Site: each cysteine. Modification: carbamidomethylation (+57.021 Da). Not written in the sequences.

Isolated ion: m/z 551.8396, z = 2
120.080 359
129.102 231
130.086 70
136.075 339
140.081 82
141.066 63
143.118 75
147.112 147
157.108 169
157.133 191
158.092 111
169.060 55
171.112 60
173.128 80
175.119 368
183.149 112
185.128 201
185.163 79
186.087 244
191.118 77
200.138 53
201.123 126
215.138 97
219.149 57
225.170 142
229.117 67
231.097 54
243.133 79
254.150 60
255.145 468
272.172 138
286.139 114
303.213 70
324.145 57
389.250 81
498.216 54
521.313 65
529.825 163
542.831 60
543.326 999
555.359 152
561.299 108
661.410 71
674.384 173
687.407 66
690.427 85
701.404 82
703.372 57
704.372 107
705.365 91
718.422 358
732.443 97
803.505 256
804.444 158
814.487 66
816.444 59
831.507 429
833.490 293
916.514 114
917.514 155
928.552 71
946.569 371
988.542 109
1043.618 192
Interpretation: RITALYLPR (secure)
Chemical formula: C51H87N15O12 | Precursor error: -1.1 ppm | Explained intensity: 53% | Backbone bonds with an ion: 8 of 8 | Precursor neutral mass: 1101.665 Da
Fragment annotation:
- 543.326: precursor-NH3^2+
- 255.145: y2-NH3
- 831.507: b7
- 946.569: y8
- 175.119: y1
- 718.422: b6
- 136.075: Y immonium
- 833.490: y7
- 185.128: AL internal
- 157.133: AL-CO internal
- 157.108: y1-H2O
- 555.359: b5
- 272.172: y2
- 158.092: y1-NH3
- 215.138: IT internal
- 732.443: y6
- 690.427: a6
- 701.404: b6-NH3
- 661.410: y5
- 928.552: b8
- 814.487: b7-NH3
- 542.831: precursor-H2O^2+

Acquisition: Digested with trypsin. The measurements used Q Exactive HF as the mass spectrometer and HCD for fragmentation.